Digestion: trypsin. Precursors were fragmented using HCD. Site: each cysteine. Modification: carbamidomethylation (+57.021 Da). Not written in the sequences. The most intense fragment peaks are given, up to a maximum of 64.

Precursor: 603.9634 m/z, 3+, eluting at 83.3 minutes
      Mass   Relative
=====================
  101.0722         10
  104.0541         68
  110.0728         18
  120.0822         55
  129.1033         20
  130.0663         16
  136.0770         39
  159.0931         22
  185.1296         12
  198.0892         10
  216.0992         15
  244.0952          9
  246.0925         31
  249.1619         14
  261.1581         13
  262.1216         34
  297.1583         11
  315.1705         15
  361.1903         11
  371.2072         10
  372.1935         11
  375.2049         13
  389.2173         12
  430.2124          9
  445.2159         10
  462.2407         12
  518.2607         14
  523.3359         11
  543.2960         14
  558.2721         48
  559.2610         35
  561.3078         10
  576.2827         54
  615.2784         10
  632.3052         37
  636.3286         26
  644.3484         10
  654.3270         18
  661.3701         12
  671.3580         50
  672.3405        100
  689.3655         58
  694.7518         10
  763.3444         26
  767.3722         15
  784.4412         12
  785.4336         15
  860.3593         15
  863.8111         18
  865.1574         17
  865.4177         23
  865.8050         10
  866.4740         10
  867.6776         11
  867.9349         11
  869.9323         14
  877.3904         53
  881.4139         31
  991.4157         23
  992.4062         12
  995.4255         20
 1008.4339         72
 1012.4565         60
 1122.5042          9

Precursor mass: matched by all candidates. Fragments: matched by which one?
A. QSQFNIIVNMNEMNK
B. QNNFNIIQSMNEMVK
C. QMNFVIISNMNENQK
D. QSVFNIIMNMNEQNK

The peptide is QSVFNIIMNMNEQNK (D).

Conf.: confident, 99%
Assigned peaks:
* 261.1581 = y2
* 389.2173 = y3
* 518.2607 = y4
* 632.3052 = y5
* 763.3444 = y6
* 877.3904 = y7
* 1008.4339 = y8
* 216.0992 = b2
* 315.1705 = b3
* 462.2407 = b4
* 576.2827 = b5
* 689.3655 = b6
* 129.1033 = y1-H2O
* 371.2072 = y3-H2O
* 372.1935 = y3-NH3
* 615.2784 = y5-NH3
* 860.3593 = y7-NH3
* 198.0892 = b2-H2O
* 297.1583 = b3-H2O
* 445.2159 = b4-NH3
* 558.2721 = b5-H2O
* 559.2610 = b5-NH3
* 671.3580 = b6-H2O
* 672.3405 = b6-NH3
* 784.4412 = b7-H2O
* 785.4336 = b7-NH3
* 101.0722 = a1
* 661.3701 = a6
* 244.0952 = int. NE
* 246.0925 = int. MN
* 262.1216 = int. FN
* 361.1903 = int. VFN
* 375.2049 = int. FNI
* 104.0541 = imm M
* 120.0822 = imm F